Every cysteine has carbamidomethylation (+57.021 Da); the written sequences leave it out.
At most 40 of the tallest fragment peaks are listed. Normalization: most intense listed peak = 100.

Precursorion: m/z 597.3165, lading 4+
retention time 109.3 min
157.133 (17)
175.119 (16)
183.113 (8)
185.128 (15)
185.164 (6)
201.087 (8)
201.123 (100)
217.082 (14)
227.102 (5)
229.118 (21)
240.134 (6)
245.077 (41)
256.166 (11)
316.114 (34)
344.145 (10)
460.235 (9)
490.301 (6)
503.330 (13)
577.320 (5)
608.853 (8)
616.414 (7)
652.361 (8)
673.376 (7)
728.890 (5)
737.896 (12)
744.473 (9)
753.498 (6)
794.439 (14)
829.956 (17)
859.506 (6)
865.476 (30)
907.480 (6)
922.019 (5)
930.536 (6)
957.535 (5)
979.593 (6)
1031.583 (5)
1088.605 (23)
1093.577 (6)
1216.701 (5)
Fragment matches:
m/z 201.123: a2
m/z 245.077: int(DE)
m/z 316.114: int(DEA)
m/z 865.476: y16^2
m/z 1088.605: y10
m/z 229.118: b2
m/z 157.133: int(AI-CO)
m/z 829.956: y15^2
m/z 175.119: y1
m/z 185.128: int(AI)
m/z 217.082: int(DE-CO)
m/z 794.439: y14^2
m/z 503.330: y4
m/z 737.896: y13^2
m/z 256.166: int(AIA)
m/z 344.145: b3
m/z 744.473: y6
m/z 608.853: y11^2
m/z 201.087: int(EA)
m/z 673.376: y12^2
m/z 616.414: y5
m/z 859.506: y7
m/z 930.536: y8
m/z 1216.701: y11
m/z 577.320: y16^3
m/z 1031.583: y9
m/z 922.019: y17^2
m/z 728.890: y13-H2O^2
m/z 957.535: y18^2
Leading candidate: DLDEAIAALEEKGTADQLTVKR
ID confidence: almost certain
Mods: none
Formula: C101H172N28O38
Calculated mass: 2385.2387 Da
Protein match: DUF465 domain-containing protein (SPO0894, Q5LV08)
Precursor neutral mass: 2385.237 Da

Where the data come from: Organisms in this study: Alteromonas macleodii and Ruegeria pomeroyi DSS-3. Protease: trypsin. Tandem mass spectra were obtained on Orbitrap Fusion.